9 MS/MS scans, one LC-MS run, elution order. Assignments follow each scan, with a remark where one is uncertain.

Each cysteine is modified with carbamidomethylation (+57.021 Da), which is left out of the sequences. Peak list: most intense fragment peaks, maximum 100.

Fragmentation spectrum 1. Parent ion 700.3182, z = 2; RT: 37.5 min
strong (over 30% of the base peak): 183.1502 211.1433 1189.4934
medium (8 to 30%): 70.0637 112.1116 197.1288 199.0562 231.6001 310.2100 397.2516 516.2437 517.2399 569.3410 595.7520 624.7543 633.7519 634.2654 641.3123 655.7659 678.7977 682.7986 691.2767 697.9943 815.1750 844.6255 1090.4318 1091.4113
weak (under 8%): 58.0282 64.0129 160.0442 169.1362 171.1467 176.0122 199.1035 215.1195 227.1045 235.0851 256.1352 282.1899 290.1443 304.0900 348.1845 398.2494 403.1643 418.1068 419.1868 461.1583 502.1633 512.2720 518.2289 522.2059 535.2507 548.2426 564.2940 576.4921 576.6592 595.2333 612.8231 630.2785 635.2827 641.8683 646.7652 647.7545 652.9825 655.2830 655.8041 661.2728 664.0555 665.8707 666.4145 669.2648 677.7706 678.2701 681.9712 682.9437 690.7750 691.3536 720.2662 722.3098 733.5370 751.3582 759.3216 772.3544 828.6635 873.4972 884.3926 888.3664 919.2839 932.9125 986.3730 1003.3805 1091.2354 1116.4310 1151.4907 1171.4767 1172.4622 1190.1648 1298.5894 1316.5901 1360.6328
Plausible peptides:
  [Delta:H(2)C(2)]-LAVSDEENPEDR (confidence 0.85)
Explained intensity: 40%
Taxon: Haloferax mediterranei
Assigned peaks: 70.06 -> immonium P | 112.11 -> a1 | 183.15 -> a2 | 211.14 -> b2 | 290.14 -> y2 | 310.21 -> b3 | 397.25 -> b4 | 419.19 -> y3 | 512.27 -> b5 | 516.24 -> y4 | 630.28 -> y5 | 641.31 -> b6 | 759.32 -> y6 | 884.39 -> b8 | 888.37 -> y7 | 986.37 -> y8-NH3 | 1003.38 -> y8 | 1090.43 -> y9 | 1171.48 -> y10-H2O | 1172.46 -> y10-NH3 | 1189.49 -> y10

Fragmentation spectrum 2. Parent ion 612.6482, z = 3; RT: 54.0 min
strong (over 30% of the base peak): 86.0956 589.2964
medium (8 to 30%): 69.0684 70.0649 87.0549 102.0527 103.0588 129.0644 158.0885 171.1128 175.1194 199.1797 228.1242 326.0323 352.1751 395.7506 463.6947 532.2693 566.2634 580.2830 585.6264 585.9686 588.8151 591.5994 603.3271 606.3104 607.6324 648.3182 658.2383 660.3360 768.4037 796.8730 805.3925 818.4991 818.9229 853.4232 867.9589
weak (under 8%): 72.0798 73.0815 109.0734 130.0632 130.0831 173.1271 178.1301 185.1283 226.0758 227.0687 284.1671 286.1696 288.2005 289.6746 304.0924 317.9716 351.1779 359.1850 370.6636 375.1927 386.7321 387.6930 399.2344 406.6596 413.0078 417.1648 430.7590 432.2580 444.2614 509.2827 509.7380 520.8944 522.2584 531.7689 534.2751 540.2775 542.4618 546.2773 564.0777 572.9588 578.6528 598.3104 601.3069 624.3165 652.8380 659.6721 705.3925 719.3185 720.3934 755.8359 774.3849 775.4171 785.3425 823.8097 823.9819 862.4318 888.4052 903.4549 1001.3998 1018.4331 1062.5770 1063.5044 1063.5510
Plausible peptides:
  LLVGHGAGIS[Formyl]ENAGDELR (confidence 0.80)
Assigned peaks: 72.08 -> immonium V | 86.10 -> immonium L/I | 87.05 -> immonium N | 175.12 -> y1 | 199.18 -> a2 | 288.20 -> y2 | 351.18 -> VGHG internal | 387.69 -> y7^2+ | 399.23 -> y3-H2O | 532.27 -> y4 | 566.26 -> y10^2+ | 580.28 -> b12-NH3^2+ | 588.82 -> b12^2+ | 589.30 -> y5 | 624.32 -> b13^2+ | 652.84 -> b14^2+ | 660.34 -> y6 | 705.39 -> b8 | 755.84 -> y15^2+ | 774.38 -> y7 | 796.87 -> y16-NH3^2+ | 805.39 -> y16^2+ | 818.50 -> b9 | 853.42 -> y17-NH3^2+ | 1001.40 -> y9-NH3 | 1018.43 -> y9 | 1062.58 -> b11

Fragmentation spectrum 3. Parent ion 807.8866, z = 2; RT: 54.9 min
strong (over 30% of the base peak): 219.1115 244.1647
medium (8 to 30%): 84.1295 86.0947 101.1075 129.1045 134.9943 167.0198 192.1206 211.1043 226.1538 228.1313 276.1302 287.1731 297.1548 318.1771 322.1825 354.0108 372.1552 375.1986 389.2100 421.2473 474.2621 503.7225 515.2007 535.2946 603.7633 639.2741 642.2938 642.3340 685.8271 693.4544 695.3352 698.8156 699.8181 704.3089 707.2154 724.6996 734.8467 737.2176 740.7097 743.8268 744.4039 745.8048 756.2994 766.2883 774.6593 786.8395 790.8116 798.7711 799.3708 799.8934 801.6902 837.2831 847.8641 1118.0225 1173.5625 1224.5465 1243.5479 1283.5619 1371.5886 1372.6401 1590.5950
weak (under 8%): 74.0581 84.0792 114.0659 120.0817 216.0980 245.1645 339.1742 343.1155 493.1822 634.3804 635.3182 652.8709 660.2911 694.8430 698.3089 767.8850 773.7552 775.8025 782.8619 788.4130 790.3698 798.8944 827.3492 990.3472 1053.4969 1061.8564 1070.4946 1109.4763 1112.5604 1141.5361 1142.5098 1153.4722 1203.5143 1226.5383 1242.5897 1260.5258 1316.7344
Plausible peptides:
  FAIGVDSDQSVTEPK with a sodium ion in place of a proton (+21.982 Da) (unlocalised) (confidence 0.40)
Assigned peaks: 84.08 -> immonium K-NH3 | 86.09 -> immonium L/I | 101.11 -> immonium K | 120.08 -> immonium F | 219.11 -> b2 | 226.15 -> y2-H2O | 244.16 -> y2 | 474.26 -> y4 | 642.29 -> y12^2+ | 642.33 -> y6-H2O | 788.41 -> y7 | 798.89 -> prec-H2O^2+ | 799.37 -> prec-NH3^2+ | 827.35 -> b8 | 1109.48 -> y10-H2O | 1141.54 -> b11 | 1224.55 -> b12-H2O | 1226.54 -> y11 | 1283.56 -> y12 | 1371.59 -> b13

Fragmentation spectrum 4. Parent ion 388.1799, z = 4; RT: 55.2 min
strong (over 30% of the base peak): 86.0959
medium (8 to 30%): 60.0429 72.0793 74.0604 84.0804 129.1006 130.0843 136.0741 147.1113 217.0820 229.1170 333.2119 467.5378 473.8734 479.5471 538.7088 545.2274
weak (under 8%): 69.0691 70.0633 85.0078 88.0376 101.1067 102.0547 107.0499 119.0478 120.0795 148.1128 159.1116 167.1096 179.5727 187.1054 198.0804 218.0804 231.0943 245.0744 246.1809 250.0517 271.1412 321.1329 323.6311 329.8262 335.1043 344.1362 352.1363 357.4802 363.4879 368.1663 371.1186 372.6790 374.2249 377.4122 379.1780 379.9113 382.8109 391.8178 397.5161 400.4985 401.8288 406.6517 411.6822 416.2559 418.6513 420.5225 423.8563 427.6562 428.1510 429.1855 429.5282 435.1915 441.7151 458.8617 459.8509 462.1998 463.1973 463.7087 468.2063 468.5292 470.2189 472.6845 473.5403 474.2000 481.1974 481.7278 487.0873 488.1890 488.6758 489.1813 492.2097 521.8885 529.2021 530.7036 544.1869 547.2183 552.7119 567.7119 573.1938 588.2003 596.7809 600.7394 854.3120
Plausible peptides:
  IDEETVEVYTSVK + a calcium ion in place of two protons (+37.947 Da) (site open) (confidence 0.90)
Taxon: Haloferax mediterranei
Assigned peaks: 60.04 -> immonium S | 72.08 -> immonium V | 74.06 -> y1^2+ | 84.08 -> immonium K-NH3 | 86.10 -> immonium L/I | 88.04 -> immonium D | 101.11 -> immonium K | 102.05 -> immonium E | 129.10 -> y1-H2O | 130.08 -> y1-NH3 | 136.07 -> immonium Y | 147.11 -> y1 | 148.11 -> y1 iso1 | 167.11 -> y3^2+ | 229.12 -> b2 | 246.18 -> y2 | 333.21 -> y3 | 416.26 -> y4-H2O | 481.73 -> y8^2+ | 596.78 -> y10^2+ | 854.31 -> b7

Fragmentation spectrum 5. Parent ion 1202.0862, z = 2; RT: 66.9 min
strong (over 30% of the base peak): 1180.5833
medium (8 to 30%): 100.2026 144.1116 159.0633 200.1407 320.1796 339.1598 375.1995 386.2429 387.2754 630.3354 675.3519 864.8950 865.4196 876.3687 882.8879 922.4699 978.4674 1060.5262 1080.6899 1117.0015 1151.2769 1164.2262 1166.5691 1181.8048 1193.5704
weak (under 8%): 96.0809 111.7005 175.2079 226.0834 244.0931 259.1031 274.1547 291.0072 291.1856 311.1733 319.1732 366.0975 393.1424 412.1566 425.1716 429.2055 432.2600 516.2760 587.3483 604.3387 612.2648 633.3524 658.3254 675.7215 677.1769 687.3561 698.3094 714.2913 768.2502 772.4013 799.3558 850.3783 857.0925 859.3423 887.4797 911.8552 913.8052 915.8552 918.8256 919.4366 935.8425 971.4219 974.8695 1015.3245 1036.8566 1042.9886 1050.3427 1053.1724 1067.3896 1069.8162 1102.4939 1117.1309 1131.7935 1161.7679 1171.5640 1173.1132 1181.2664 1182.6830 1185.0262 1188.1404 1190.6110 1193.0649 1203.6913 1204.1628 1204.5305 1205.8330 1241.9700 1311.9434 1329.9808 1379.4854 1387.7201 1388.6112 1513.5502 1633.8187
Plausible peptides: unknown

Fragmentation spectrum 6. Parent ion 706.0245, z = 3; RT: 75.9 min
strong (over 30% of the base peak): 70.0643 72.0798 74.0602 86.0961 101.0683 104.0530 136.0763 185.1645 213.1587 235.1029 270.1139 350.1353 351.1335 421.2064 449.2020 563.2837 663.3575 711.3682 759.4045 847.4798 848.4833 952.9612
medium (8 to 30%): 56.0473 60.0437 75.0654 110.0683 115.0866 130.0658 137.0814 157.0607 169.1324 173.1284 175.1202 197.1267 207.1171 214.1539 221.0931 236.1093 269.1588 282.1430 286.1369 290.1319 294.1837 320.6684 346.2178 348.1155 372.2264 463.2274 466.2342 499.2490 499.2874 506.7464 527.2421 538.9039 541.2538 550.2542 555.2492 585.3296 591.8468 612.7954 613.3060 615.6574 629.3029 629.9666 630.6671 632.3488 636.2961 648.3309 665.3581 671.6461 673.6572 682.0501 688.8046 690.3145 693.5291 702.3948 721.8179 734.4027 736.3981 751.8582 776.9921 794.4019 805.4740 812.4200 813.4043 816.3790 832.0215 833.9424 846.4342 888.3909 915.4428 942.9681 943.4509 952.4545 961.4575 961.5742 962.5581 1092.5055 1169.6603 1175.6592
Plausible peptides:
  LVPPGSTTVATMS[Formyl]SPVPGDFK (confidence 0.40)
Assigned peaks: 60.04 -> immonium S | 70.06 -> immonium P | 72.08 -> immonium V | 74.06 -> y1^2+ | 86.10 -> immonium L/I | 104.05 -> immonium M | 185.16 -> a2 | 213.16 -> b2 | 282.14 -> y5^2+ | 294.18 -> y2 | 449.20 -> y4-NH3 | 466.23 -> y4 | 563.28 -> y5 | 759.40 -> y7 | 846.43 -> y8 | 943.45 -> y9-H2O | 952.45 -> y19^2+ | 952.96 -> y19^2+ iso1 | 961.46 -> y9 | 1092.51 -> y10

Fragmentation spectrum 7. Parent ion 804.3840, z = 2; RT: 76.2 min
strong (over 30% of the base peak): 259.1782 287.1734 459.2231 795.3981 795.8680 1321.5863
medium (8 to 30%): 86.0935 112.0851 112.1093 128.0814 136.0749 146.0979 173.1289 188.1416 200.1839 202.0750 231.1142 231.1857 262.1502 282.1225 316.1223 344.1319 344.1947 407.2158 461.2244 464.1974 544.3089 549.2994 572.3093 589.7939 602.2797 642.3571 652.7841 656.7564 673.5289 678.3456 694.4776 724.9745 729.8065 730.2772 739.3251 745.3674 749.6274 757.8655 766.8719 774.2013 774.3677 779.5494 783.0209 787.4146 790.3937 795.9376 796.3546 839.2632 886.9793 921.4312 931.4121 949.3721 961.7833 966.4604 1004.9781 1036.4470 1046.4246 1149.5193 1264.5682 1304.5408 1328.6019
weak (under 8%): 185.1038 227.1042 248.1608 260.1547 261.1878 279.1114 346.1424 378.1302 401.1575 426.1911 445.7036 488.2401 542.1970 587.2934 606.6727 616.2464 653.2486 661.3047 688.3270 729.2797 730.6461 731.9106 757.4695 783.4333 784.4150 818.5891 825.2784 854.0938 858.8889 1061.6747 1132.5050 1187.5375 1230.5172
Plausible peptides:
  [Delta:H(2)C(2)]-IFGDLDNEESTVSR (confidence 0.80)
Assigned peaks: 86.09 -> immonium L/I | 259.18 -> a2 | 262.15 -> y2 | 287.17 -> b2 | 344.19 -> b3 | 459.22 -> b4 | 461.22 -> y8^2+ | 544.31 -> a5 | 549.30 -> y5 | 572.31 -> b5 | 652.78 -> y12-NH3^2+ | 661.30 -> y12^2+ | 678.35 -> y6 | 795.87 -> prec-NH3^2+ | 921.43 -> y8 | 1036.45 -> y9 | 1132.51 -> y10-NH3 | 1149.52 -> y10 | 1230.52 -> b11-NH3 | 1264.57 -> y11 | 1304.54 -> y12-NH3 | 1321.59 -> y12 | 1328.60 -> b12-H2O

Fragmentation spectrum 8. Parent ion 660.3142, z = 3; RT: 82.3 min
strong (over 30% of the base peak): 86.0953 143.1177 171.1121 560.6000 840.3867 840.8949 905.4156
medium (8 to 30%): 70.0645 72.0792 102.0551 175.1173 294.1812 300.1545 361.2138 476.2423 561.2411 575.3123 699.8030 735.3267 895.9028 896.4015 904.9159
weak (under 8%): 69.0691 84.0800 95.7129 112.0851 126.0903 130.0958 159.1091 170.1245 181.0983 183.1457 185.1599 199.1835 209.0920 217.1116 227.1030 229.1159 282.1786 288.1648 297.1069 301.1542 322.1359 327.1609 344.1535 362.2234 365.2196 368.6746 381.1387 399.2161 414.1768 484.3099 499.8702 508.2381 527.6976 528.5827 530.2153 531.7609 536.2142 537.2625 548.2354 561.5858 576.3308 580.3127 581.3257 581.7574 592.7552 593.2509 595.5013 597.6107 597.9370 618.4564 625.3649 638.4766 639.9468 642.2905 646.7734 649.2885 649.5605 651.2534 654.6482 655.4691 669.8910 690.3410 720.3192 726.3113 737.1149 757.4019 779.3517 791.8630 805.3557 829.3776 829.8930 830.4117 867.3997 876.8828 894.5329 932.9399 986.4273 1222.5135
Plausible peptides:
  AVEPLADVLEDDDVDSVR plus a sodium ion in place of a proton (+21.982 Da), site not determined (confidence 0.90)
Taxon: Haloferax mediterranei
Assigned peaks: 70.06 -> immonium P | 72.08 -> immonium V | 86.10 -> immonium L/I | 102.06 -> immonium E | 112.09 -> immonium R-NH3 | 143.12 -> a2 | 171.11 -> b2 | 175.12 -> y1 | 209.09 -> EP-H2O internal | 227.10 -> EP internal | 229.12 -> VE internal | 282.18 -> PLA internal | 288.16 -> y5^2+ | 300.15 -> b3 | 361.21 -> y3 | 414.18 -> y7^2+ | 476.24 -> y4 | 527.70 -> y9-NH3^2+ | 536.21 -> y9^2+ | 575.31 -> y5 | 581.33 -> b6 | 592.76 -> y10^2+ | 642.29 -> y11^2+ | 654.65 -> prec-NH3^3+ | 690.34 -> y6 | 699.80 -> y12^2+ | 726.31 -> y13-H2O^2+ | 735.33 -> y13^2+ | 791.86 -> y14^2+ | 840.39 -> y15^2+ | 840.89 -> y15^2+ iso1 | 895.90 -> y16-H2O^2+ | 896.40 -> y16-NH3^2+ | 904.92 -> y16^2+ | 905.42 -> y16^2+ iso1

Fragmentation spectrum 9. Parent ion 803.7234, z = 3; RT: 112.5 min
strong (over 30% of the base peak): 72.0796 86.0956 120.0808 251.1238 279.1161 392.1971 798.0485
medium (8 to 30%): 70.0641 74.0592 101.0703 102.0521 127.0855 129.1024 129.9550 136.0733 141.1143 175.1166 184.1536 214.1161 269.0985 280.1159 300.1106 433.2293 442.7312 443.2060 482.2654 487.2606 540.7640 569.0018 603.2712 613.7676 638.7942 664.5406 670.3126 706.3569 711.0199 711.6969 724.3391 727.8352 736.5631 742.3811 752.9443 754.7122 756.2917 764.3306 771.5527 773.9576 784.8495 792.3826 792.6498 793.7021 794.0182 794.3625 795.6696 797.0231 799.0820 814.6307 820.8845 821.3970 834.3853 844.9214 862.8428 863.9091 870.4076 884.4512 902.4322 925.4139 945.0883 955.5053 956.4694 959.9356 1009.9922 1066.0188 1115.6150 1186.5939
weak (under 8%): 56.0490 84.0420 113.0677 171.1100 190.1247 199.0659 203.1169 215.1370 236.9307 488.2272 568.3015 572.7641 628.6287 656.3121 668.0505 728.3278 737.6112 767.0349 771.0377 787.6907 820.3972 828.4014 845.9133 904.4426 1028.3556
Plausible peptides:
  FMLVDDKLPELDNVASYVFR and a calcium ion in place of two protons (+37.947 Da), position not fixed by the fragments (confidence 0.90)
Taxon: Haloferax mediterranei
Assigned peaks: 70.06 -> immonium P | 72.08 -> immonium V | 86.10 -> immonium L/I | 120.08 -> immonium F | 136.07 -> immonium Y | 175.12 -> y1 | 214.12 -> NV internal | 251.12 -> a2 | 279.12 -> b2 | 392.20 -> b3 | 613.77 -> b10^2+ | 670.31 -> b11^2+ | 711.02 -> y18^3+ | 724.34 -> y12^2+ | 727.84 -> b12^2+ | 742.38 -> y6 | 784.85 -> b13^2+ | 798.05 -> prec-NH3^3+ | 834.39 -> b14^2+ | 844.92 -> y14^2+ | 902.43 -> y15^2+ | 955.51 -> y8 | 959.94 -> y16^2+ | 1066.02 -> y18^2+

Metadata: Origin (species): Haloferax mediterranei ATCC 33500. The sample: strain: R-4 (ATCC 33500); material: membrane fraction (detergent micelles); genotype: wild type; treatment: anaerobic with 50 mM nitrate (denitrifying); time: 6 days anaerobic incubation; medium: 20% salt water with 0.5% yeast extract; extract: Triton X-100 solubilised membrane proteins; method: reversed-phase peptide LC, positive ESI QTOF, Auto MS/MS. The sample was digested using trypsin. Fragmentation | CID.